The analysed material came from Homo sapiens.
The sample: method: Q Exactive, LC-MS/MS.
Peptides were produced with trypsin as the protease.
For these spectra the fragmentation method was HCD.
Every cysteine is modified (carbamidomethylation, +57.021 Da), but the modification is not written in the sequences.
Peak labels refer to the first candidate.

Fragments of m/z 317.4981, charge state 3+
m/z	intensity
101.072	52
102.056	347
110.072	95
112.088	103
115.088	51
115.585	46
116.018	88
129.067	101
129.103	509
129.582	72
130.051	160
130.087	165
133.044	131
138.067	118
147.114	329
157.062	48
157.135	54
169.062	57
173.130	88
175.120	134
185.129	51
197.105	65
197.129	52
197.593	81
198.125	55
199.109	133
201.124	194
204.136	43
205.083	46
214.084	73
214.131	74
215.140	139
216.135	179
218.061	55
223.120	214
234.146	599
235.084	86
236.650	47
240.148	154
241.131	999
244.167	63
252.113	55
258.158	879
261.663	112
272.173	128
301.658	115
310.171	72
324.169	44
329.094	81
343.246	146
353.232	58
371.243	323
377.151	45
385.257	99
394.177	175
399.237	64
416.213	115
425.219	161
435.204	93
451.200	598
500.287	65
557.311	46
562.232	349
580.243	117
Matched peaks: 147.114 [y1 +K] | 234.146 [y2 +S] | 394.177 [y3 +C] | 197.593 [y3 2+] | 451.200 [y4 +G] | 580.243 [y5 +E] | 425.219 [y7 2+ +RL] | 258.158 [b2 +TR] | 129.582 [b2 2+] | 371.243 [b3 +L] | 500.287 [b4 +E] | 557.311 [b5 +G] | 129.103 [y1-H2O] | 130.087 [y1-NH3] | 216.135 [y2-H2O] | 377.151 [y3-NH3] | 562.232 [y5-H2O] | 416.213 [y7-H2O 2+] | 240.148 [b2-H2O] | 241.131 [b2-NH3] | 353.232 [b3-H2O] | 343.246 [a3] | 218.061 [int(GC)] | 399.237 [int(RLE)] | 102.056 [imm E] | 112.088 [imm R-NH3] | 133.044 [imm C(cam)]
Peptide candidates:
1. TRLEGCSK	0.99
PTMs: only the fixed ones; Chemical formula: C37H67N13O14S; Mass error: +7.7 ppm; Cleavages seen: 7 of 7; Protein match: Bifunctional 3'-phosphoadenosine 5'-phosphosulfate synthase 2 (PAPSS2, O95340); Position in protein: 308-315